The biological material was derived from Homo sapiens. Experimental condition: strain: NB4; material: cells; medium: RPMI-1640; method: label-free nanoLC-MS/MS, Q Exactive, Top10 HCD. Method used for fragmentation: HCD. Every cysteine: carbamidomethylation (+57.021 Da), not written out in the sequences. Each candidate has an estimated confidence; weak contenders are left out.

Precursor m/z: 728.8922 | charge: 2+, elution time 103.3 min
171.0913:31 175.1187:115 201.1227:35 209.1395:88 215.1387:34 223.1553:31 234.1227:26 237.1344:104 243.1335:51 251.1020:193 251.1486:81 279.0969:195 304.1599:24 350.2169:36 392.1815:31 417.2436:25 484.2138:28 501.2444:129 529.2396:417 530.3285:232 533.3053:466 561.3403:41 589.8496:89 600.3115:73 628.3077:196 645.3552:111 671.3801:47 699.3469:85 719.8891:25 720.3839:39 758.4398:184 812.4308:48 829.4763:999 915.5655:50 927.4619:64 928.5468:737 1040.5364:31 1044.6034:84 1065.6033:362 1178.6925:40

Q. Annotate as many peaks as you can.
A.
  829.48 y7
  928.55 y8
  533.31 y9²⁺
  529.24 b4
  1065.60 y9
  530.33 y4
  628.31 b5
  279.10 b2
  251.10 a2
  758.44 y6
  501.24 a4
  175.12 y1
  645.36 y5
  237.13 internal HV
  589.85 y10²⁺
  209.14 internal HV-CO
  699.35 b6
  251.15 internal LH
  600.31 a5
  927.46 b8
  243.13 internal LE
  812.43 b7
  671.38 y11²⁺
  1178.69 y10
  720.38 precursor-NH3²⁺
  350.22 internal LHV
  215.14 internal LE-CO
  392.18 b3
  223.16 internal LH-CO
  1040.54 b9
  719.89 precursor-H2O²⁺
  417.24 y3
  304.16 y2

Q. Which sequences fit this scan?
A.
- DYLHVALDLLER (99%)

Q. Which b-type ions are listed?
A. b2, b3, b4, b5, b6, b7, b8 and b9.